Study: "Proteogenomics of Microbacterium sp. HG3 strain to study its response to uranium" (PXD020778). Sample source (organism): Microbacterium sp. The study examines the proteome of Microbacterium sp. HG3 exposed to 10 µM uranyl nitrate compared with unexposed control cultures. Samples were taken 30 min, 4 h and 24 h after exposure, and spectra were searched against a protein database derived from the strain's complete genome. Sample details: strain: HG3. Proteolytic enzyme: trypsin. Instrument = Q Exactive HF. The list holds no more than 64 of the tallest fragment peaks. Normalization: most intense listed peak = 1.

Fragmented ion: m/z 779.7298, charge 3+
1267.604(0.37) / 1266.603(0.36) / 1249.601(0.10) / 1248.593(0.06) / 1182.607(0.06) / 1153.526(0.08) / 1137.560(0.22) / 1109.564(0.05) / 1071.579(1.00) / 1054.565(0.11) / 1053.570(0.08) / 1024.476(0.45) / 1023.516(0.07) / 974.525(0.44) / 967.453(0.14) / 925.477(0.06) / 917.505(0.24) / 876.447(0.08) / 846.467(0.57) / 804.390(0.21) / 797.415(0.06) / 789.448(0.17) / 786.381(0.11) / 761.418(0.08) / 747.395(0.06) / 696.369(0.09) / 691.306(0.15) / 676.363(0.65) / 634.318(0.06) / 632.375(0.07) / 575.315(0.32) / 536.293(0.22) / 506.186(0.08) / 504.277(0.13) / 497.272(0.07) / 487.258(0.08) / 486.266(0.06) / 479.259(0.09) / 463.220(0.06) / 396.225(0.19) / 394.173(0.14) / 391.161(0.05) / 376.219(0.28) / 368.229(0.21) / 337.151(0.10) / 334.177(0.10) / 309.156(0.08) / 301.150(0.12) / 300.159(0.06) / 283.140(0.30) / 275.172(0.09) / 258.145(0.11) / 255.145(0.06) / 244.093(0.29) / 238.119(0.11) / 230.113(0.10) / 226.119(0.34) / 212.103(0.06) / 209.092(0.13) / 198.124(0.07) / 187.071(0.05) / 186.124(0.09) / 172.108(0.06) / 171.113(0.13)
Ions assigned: 275.17 y2, 376.22 y3, 504.28 y4, 575.32 y5, 676.36 y6, 789.45 y7, 846.47 y8, 917.51 y9, 974.53 y10, 1071.58 y11, 536.29 y11^2, 244.09 b3, 391.16 b4, 506.19 b5, 691.31 b7, 804.39 b8, 967.45 b9, 1024.48 b10, 1137.56 b11, 1266.60 b12, 258.15 y2-NH3, 486.27 y4-H2O, 479.26 y10-NH3^2, 1053.57 y11-H2O, 1182.61 y12-H2O, 337.15 b7-H2O^2, 786.38 b8-H2O, 1248.59 b12-H2O, 1109.56 a11, 171.11 int(GI), 186.12 int(GK), 187.07 int(GE), 212.10 int(QT-H2O), 226.12 int(PGA), 230.11 int(QT), 283.14 int(PGAG), 301.15 int(DGK), 334.18 int(IYG), 396.23 int(PGAGL), 463.22 int(YGIE), 497.27 int(PGAGLT), 1249.60 b12-H2O M+1, 1267.60 b12 M+1
Match: GGEFDGKIYGIEPGAGLTAQTQK [0.99]
Modifications: none
Formula: C103H161N27O35
Theoretical neutral mass: 2336.1648 Da
Precursor error: +1.2 ppm
Intensity explained: 83%
Cleavages seen: 18 of 22
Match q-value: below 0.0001
Measured neutral mass: 2336.168 Da
Stretches of unproven order: G1-E3, G6-K7, Q22-K23